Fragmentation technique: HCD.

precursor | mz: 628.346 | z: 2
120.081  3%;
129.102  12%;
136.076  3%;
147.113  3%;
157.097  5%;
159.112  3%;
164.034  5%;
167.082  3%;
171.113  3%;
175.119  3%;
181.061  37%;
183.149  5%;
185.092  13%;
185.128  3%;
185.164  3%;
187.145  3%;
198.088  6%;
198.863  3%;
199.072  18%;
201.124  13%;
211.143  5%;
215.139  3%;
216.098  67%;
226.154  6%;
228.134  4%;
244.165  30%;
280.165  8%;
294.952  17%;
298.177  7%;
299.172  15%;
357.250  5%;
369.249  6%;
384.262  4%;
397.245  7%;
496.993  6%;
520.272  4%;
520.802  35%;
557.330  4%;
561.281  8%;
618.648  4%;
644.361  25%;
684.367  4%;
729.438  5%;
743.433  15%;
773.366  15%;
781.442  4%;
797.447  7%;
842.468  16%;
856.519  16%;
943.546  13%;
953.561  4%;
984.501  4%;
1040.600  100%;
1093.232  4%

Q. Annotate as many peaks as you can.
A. y1 (147.113); y2 (244.165); y3 (357.250); y5 (557.330); y6 (644.361); y7 (743.433); y8 (856.519); y9 (943.546); y10 (1040.600); y10 2+ (520.802); b2 (216.098); y1-H2O (129.102); y2-H2O (226.154); b2-H2O (198.088); b2-NH3 (199.072); internal-PS-CO (157.097); internal-PS-H2O (167.082); internal-LP-CO (183.149); internal-PS (185.092); internal-AL (185.128); internal-SL (201.124); internal-LP (211.143); internal-PSL-H2O (280.165); internal-PSL (298.177); internal-PSLV (397.245)

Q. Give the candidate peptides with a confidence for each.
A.
1) SQPSLVSEALPK - 99%